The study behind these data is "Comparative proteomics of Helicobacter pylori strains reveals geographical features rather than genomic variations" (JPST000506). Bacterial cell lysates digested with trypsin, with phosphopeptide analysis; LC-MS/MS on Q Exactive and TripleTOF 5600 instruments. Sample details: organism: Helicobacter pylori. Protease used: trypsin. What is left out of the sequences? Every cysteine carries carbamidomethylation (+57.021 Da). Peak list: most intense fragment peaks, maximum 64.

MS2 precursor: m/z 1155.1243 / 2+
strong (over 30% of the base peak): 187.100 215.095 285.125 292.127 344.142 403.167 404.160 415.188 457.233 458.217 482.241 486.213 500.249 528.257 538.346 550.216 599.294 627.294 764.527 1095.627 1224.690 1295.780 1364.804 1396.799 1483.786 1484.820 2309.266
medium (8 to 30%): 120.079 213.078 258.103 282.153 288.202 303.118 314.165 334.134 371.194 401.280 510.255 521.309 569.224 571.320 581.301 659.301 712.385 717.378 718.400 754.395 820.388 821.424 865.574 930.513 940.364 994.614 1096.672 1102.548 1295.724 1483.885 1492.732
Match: DVEIAAINSTAETETLLHLIR (confidence 99%)
Modified residues: none
Theoretical neutral mass: 2308.2274 Da
Share of listed intensity explained: 34%
Backbone bonds with an ion: 15 of 20
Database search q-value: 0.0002
From protein: Type I glyceraldehyde-3-phosphate dehydrogenase (gap, A0AAE7P599)
Location: 26-46
Neutral mass: 2308.234 Da
Stretches of unproven order: D1-E3, E12-T13, I20-R21
Annotation:
- y2, 288.202
- b3, 344.142
- y3, 401.280
- b4, 457.233
- b5-H2O, 510.255
- b5, 528.257
- y4, 538.346
- b6-H2O, 581.301
- b6, 599.294
- b7, 712.385
- y6, 764.527
- y7, 865.574
- y8, 994.614
- y10, 1224.690
- y11, 1295.724
- y12, 1396.799
- y13, 1483.786